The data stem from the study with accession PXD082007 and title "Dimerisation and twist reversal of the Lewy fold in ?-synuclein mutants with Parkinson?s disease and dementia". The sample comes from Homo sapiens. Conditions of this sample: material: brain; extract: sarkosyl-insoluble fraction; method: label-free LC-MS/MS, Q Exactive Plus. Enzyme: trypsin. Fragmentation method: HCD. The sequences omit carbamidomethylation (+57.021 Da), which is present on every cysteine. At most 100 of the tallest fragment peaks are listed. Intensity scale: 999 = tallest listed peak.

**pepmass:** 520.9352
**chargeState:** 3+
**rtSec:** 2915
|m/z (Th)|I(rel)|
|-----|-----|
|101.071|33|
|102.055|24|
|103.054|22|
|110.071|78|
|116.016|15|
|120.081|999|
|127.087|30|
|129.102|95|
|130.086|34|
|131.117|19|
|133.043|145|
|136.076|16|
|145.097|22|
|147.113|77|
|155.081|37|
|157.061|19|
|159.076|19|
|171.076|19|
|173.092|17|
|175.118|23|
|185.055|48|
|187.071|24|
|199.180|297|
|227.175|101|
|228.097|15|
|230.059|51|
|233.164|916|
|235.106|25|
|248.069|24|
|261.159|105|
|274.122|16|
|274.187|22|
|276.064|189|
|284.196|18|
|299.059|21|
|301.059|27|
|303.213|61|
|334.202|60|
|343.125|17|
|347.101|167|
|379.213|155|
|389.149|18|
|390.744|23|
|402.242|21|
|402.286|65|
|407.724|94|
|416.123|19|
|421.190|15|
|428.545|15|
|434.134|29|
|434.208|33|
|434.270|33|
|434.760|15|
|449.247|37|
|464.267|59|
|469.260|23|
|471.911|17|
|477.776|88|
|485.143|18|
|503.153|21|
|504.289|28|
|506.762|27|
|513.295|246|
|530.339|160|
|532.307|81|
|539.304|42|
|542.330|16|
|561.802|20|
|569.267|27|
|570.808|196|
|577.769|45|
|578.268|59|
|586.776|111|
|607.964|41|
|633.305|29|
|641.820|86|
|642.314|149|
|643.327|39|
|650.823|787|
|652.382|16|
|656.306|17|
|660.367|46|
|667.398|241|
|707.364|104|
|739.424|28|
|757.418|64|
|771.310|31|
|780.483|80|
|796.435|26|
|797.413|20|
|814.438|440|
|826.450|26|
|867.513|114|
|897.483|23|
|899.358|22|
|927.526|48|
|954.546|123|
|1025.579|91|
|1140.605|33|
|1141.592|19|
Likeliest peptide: FICDASSLHQVRK (0.99)
Chemical formula: C67H109N21O20S
Intensity explained: 67%
Bond coverage: 11 of 12
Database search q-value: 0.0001
Species: Homo sapiens
Measured neutral mass: 1559.784 Da
Stretches of unproven order: Q10-V11
Peaks accounted for:
147.113,y1
303.213,y2
530.339,y4
667.398,y5
334.202,y5++
780.483,y6
390.744,y6++
867.513,y7
954.546,y8
477.776,y8++
1025.579,y9
513.295,y9++
1140.605,y10
570.808,y10++
650.823,y11++
707.364,y12++
471.911,y12+++
261.159,b2
421.190,b3
129.102,y1-H2O
130.086,y1-NH3
469.260,y8-NH3++
504.289,y9-H2O++
561.802,y10-H2O++
641.820,y11-H2O++
642.314,y11-NH3++
233.164,a2
159.076,internal-AS
187.071,internal-DA
248.069,internal-CD-CO
274.122,internal-IC
276.064,internal-CD
347.101,internal-CDA
389.149,internal-ICD
434.134,internal-CDAS
101.071,Q immonium
110.071,H immonium
120.081,F immonium
133.043,C(cam) immonium
Apparently also in the isolation window: ILGPQGNTIK, 2+, precursor 520.81. Ions: b2 227.175, b3 284.196, y5 532.307, y6 660.367, y7 757.418, y8 814.438, y9 927.526